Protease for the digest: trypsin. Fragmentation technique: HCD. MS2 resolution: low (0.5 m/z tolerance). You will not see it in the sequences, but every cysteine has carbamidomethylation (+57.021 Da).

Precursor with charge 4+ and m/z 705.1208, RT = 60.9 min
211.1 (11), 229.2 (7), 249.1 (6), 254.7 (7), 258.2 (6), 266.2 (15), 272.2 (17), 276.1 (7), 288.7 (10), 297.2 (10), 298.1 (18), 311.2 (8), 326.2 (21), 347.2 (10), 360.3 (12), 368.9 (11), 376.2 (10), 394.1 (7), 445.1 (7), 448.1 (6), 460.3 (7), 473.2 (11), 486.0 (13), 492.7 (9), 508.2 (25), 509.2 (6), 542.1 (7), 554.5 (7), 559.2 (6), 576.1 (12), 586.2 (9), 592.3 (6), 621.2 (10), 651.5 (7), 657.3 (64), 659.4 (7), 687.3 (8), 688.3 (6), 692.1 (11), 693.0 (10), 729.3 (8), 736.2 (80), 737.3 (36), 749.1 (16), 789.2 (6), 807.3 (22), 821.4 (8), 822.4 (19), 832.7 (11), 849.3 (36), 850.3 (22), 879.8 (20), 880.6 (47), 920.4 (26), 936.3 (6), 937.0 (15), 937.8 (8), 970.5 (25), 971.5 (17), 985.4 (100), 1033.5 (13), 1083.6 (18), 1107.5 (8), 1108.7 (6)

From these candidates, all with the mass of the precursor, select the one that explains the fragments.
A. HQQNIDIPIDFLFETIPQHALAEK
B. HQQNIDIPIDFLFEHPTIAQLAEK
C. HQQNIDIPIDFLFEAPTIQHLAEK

Select B (HQQNIDIPIDFLFEHPTIAQLAEK). Count the b and y ions that match: 22 for A, 24 for B and 21 for C.

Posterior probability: 99%
Peak annotations: 249.1 b2-NH3; 254.7 b4²⁺; 258.2 y2-H2O; 266.2 b2; 276.1 y2; 311.2 b5²⁺; 347.2 y3; 368.9 b6²⁺; 376.2 b3-H2O; 394.1 b3; 460.3 y4; 486.0 y9²⁺; 508.2 b4; 509.2 b4 M+1; 554.5 y10²⁺; 621.2 b5; 657.3 y17³⁺; 659.4 y6; 692.1 y12²⁺; 736.2 b6; 737.3 b6 M+1; 749.1 y13²⁺; 821.4 a7; 822.4 y14²⁺; 849.3 b7; 850.3 b7 M+1; 879.8 y15²⁺; 936.3 y16²⁺; 970.5 y9; 971.5 y9 M+1; 985.4 y17²⁺; 1107.5 y10; 1108.7 y10 M+1